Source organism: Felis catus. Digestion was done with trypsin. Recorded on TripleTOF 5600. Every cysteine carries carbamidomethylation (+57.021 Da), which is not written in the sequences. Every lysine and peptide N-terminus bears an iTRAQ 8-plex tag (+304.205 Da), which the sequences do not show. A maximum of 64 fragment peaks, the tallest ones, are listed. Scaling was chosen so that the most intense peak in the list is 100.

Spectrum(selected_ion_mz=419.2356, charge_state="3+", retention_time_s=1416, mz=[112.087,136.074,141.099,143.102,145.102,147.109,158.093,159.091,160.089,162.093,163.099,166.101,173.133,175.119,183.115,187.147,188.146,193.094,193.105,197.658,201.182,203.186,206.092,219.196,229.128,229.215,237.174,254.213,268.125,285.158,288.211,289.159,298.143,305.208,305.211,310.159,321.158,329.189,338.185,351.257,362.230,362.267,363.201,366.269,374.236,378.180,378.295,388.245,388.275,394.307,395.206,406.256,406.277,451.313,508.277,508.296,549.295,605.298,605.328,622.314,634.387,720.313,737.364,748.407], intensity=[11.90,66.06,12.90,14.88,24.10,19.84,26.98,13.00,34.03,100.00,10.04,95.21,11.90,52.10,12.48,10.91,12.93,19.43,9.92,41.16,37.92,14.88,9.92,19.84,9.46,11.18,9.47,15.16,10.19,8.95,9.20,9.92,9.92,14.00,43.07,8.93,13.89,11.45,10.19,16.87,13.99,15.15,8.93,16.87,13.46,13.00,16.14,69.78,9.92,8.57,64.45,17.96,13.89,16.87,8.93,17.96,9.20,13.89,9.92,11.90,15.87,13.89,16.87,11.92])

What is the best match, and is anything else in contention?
{"TLDNLGYR": "secure"}

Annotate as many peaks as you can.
{"112.087": "imm R-NH3", "136.074": "imm Y", "158.093": "y1-NH3", "175.119": "y1", "285.158": "int(NLG)", "321.158": "y2-NH3", "338.185": "y2", "378.180": "y3-NH3", "395.206": "y3", "406.256": "b1", "508.296": "y4", "605.298": "y5-NH3", "634.387": "b3", "737.364": "y6", "748.407": "b4"}

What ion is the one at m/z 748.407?
It is b4 at m/z 748.407: the first 4 residues (TLDN), charge 1+.